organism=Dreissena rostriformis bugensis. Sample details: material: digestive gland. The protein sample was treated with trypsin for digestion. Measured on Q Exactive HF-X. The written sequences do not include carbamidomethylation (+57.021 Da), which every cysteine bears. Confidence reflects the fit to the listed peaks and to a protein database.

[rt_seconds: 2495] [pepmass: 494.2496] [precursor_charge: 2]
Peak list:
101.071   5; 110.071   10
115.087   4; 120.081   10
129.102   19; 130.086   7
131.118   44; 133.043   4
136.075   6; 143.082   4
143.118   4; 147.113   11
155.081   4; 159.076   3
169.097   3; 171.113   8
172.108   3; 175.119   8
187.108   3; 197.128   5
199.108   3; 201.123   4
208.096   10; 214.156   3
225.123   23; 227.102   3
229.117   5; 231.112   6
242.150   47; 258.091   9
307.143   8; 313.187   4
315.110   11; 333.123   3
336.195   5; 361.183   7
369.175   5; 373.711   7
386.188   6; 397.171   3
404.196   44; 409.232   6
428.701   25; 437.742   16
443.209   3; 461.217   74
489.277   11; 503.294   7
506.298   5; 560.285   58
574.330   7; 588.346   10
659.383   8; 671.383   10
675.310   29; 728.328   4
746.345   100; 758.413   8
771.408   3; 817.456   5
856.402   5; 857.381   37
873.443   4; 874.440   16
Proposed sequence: LQADVGPCK
Match confidence: very high
Error: -0.9 ppm
Precursor neutral mass: 986.485 Da
Marked peaks: {"y1 +K": 147.113, "y2 +C": 307.143, "y3 +P": 404.196, "y4 +G": 461.217, "y4^2+": 231.112, "y5 +V": 560.285, "y6 +D": 675.310, "y7 +A": 746.345, "b2 +LQ": 242.150, "b3 +A": 313.187, "y1-18": 129.102, "y1-17": 130.086, "y3-18": 386.188, "y4-18": 443.209, "y8-18": 856.402, "y8-17": 857.381, "y8-18^2+": 428.701, "b2-17": 225.123, "a2": 214.156, "int GP": 155.081, "int PC": 258.091, "int GPC": 315.110, "int DVGP": 369.175, "immonium Q": 101.071, "immonium C(cam)": 133.043}